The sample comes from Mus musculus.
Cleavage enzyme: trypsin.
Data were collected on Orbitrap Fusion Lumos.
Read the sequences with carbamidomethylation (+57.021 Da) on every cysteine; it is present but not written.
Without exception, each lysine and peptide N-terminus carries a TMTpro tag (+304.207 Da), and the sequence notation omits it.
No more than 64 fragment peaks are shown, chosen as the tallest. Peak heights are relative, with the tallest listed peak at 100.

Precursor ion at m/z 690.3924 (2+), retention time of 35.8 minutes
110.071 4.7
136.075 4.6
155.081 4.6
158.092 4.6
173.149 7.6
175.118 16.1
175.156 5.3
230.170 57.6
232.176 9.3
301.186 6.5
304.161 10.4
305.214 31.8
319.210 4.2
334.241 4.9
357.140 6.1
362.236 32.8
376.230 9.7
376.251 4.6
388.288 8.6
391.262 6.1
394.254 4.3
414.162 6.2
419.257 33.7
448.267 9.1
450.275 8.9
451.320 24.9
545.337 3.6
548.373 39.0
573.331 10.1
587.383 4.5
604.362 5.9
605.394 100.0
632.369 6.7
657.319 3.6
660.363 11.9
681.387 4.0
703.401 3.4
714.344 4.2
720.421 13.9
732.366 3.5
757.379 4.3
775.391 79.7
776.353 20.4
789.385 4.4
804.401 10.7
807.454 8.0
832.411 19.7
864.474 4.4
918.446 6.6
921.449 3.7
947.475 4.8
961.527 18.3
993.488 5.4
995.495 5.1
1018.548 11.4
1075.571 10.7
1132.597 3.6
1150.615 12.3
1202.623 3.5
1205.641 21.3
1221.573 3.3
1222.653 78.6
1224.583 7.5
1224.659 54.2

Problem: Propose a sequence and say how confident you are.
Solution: {"GGPGSDGPK": "99%"}

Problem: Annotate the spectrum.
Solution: 451.32 -> y1 | 548.37 -> y2 | 605.39 -> y3 | 720.42 -> y4 | 807.45 -> y5 | 864.47 -> y6 | 961.53 -> y7 | 1018.55 -> y8 | 362.24 -> b1 | 419.26 -> b2 | 573.33 -> b4 | 660.36 -> b5 | 775.39 -> b6 | 832.41 -> b7 | 587.38 -> y3-H2O | 757.38 -> b6-H2O | 334.24 -> a1 | 391.26 -> a2 | 545.34 -> a4 | 632.37 -> a5 | 681.39 -> precursor-H2O++ | 155.08 -> internal GP | 357.14 -> internal PGSD | 414.16 -> internal PGSDG | 305.21 -> intact tag

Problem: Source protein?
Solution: Collagen alpha-2(VI) chain (Col6a2, Q02788), residues 448 to 456.

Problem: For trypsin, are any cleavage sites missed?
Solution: No.

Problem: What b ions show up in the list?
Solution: b1, b2, b4, b5, b6 and b7.